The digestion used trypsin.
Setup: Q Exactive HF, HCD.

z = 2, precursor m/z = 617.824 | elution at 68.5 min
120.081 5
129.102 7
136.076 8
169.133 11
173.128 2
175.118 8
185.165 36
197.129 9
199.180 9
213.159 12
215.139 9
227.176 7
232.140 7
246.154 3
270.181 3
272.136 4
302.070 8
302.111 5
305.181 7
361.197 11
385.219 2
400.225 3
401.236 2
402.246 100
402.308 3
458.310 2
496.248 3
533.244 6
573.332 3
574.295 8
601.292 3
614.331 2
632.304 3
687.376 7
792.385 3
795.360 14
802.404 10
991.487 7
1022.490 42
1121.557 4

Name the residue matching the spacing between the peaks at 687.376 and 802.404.
Difference 115.028, in line with aspartate (D) (residue mass 115.027).

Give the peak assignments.
y9 = 1022.490, a2 = 185.165, b2 = 213.159, y7 = 802.404, y1 = 175.118, immonium Y = 136.076, y6 = 687.376, y2 = 232.140, y10 = 1121.557, b3 = 270.181, y5 = 573.332, y4 = 458.310

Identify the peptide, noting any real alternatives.
  IVGYDNDLIGR (confidence 99%)